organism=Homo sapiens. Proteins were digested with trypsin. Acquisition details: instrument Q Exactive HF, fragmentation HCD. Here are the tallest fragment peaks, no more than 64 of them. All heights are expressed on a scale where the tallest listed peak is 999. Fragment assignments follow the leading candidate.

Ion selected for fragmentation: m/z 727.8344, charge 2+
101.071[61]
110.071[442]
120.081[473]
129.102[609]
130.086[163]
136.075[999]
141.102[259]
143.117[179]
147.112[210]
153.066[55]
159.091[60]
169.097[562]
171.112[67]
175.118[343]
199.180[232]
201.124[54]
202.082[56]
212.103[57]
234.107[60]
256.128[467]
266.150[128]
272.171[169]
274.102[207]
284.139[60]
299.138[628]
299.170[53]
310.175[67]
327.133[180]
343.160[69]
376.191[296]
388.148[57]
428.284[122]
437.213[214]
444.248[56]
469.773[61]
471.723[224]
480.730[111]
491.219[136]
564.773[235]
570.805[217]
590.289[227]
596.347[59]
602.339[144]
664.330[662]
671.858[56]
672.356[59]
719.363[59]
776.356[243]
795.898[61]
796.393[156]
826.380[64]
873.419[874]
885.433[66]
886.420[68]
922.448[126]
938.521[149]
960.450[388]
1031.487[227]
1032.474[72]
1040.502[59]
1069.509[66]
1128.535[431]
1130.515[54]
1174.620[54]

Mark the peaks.
175.118 y1 +R | 376.191 y3 +NS | 491.219 y4 +D | 590.289 y5 +V | 873.419 y7 +PW | 437.213 y7(2+) | 960.450 y8 +S | 480.730 y8(2+) | 1031.487 y9 +A | 1128.535 y10 +P | 564.773 y10(2+) | 327.133 b2 +YY | 471.723 y8-H2O(2+) | 299.138 a2 | 141.102 PA-CO internal | 169.097 PA internal | 202.082 NS internal | 256.128 PAS internal | 284.139 PW internal | 136.075 imm Y | 159.091 imm W

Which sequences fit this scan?
1. YYPASPWVDNSR: 0.90

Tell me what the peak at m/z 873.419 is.
That's y7 at m/z 873.419, in other words the last 7 residues (PWVDNSR), charge 1+.

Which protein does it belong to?
Voltage-dependent calcium channel subunit alpha-2/delta-1 (CACNA2D1, P54289), residues 217 to 228.